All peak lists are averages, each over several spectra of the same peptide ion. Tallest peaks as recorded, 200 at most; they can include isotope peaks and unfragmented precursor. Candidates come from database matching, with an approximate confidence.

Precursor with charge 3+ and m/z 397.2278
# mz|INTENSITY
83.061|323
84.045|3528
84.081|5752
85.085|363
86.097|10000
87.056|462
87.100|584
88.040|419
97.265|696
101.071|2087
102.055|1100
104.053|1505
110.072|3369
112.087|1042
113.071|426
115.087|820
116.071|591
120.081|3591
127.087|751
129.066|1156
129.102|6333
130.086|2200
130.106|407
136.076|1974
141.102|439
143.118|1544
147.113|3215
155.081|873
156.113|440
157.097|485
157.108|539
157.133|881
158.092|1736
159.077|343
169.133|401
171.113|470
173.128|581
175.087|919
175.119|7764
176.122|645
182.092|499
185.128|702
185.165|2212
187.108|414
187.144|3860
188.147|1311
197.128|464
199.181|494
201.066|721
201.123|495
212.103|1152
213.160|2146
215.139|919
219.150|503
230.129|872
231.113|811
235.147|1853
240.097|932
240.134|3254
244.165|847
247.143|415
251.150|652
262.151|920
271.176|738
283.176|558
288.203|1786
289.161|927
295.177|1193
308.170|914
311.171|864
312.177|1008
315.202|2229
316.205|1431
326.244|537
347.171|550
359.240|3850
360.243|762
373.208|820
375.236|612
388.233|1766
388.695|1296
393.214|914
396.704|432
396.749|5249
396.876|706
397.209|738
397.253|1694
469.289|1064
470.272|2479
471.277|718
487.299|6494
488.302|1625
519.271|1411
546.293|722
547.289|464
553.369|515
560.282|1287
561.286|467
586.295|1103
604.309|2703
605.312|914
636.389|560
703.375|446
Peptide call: KTYPGGVQALR (99%)
Formula: C53H88N16O15; Monoisotopic mass: 1188.6615 Da; Bonds covered: 7 of 10; Protein: Uncharacterized ABC transporter ATP-binding protein YadG (yadG, P36879)
Ion assignments:
y1 175.119
y2 288.203
y3 359.240
y4 487.299
b3 393.214
b5 547.289
b6 604.309
b7 703.375
y1-H2O 157.108
y1-NH3 158.092
y2-NH3 271.176
y4-H2O 469.289
y4-NH3 470.272
b6-H2O 586.295
internal PGG 212.103
internal PGGV 311.171
Q-NH3 immonium 84.045
K-NH3 immonium 84.081
L/I immonium 86.097
Q immonium 101.071
R-NH3 immonium 112.087
Y immonium 136.076
K-NH3 immonium M+1 85.085
L/I immonium M+1 87.100
y1 M+1 176.122
y3 M+1 360.243
y4-NH3 M+1 471.277
y4 M+1 488.302
b6 M+1 605.312

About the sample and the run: Source species: Escherichia coli. The technique used to fragment the peptides was HCD.